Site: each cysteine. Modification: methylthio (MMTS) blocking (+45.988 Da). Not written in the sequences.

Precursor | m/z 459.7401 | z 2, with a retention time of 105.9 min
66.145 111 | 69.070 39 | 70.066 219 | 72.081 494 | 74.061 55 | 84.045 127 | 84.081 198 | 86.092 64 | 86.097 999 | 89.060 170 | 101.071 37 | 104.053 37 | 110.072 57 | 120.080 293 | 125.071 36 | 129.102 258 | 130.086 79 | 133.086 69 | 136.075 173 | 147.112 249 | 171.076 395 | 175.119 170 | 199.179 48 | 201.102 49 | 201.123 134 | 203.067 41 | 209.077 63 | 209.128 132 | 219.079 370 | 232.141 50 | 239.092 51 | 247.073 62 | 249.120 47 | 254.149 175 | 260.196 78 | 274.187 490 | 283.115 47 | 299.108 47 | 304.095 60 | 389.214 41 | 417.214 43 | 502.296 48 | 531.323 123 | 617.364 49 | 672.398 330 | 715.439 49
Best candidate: DMGLLDVR
Match probability: 99%
Modified residues: none
Molecular formula: C38H67N11O13S
Precursor error: +1.7 ppm
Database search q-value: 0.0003
Observed mass: 917.466 Da
Ion assignments: {"175.119": "y1", "274.187": "y2", "389.214": "y3", "502.296": "y4", "672.398": "y6", "247.073": "b2", "304.095": "b3", "219.079": "a2", "72.081": "imm(V)", "86.097": "imm(L/I)", "104.053": "imm(M)"}

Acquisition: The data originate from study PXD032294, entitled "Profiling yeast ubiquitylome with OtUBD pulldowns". Source species: Saccharomyces cerevisiae. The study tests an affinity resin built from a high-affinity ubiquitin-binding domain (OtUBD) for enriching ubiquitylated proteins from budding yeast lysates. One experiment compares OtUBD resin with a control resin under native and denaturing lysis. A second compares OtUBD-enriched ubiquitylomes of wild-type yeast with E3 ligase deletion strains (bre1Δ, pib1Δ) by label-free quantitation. Sample conditions: material: whole cell lysate, affinity pulldown eluate; medium: YPD; time: mid-exponential phase. Proteolytic enzyme: trypsin. MS instrument: Q Exactive.